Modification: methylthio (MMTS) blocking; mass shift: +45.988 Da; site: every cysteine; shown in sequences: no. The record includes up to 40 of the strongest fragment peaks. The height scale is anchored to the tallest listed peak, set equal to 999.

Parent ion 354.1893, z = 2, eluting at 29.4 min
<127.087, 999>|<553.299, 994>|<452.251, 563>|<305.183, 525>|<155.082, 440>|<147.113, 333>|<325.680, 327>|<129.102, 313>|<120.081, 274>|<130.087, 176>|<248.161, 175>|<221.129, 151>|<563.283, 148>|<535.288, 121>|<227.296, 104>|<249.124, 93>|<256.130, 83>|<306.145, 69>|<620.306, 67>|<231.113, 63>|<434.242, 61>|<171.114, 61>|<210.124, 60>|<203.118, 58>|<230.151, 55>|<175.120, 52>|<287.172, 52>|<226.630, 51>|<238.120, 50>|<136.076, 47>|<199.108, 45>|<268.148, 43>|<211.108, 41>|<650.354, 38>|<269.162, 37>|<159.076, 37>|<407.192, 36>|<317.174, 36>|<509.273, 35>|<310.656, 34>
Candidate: GPTFGTK (confidence 0.99)
Modifications: none | Elemental formula: C32H50N8O10 | Theoretical neutral mass: 706.3650 Da | Precursor mass error: -1.3 ppm | Bond coverage: 6 of 6 | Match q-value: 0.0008 | Observed mass: 706.364 Da
Fragment assignments: 120.081 [F immonium] | 127.087 [a(2)] | 129.102 [y(1)-18] | 130.087 [y(1)-17] | 147.113 [y(1)] | 155.082 [b(2)] | 159.076 [GT internal] | 171.114 [PT-28 internal] | 199.108 [PT internal] | 221.129 [TF-28 internal] | 226.630 [y(4)^2+] | 230.151 [y(2)-18] | 231.113 [TF-18 internal] | 238.120 [b(3)-18] | 248.161 [y(2)] | 249.124 [TF internal] | 256.130 [b(3)] | 268.148 [y(5)-18^2+] | 287.172 [y(3)-18] | 305.183 [y(3)] | 306.145 [TFG internal] | 325.680 [y(6)^2+] | 407.192 [TFGT internal] | 434.242 [y(4)-18] | 452.251 [y(4)] | 535.288 [y(5)-18] | 553.299 [y(5)] | 650.354 [y(6)]

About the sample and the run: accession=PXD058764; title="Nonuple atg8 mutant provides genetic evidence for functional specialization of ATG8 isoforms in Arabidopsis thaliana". Taxonomy: Arabidopsis thaliana. Conditions of this sample: strain: Col-0; material: seedlings, 7-day-old; extract: streptavidin pull-down of biotinylated proteins, on-bead trypsin digest. Protease for the digest: trypsin. Note that the data were acquired on Orbitrap Exploris 480 with HCD fragmentation.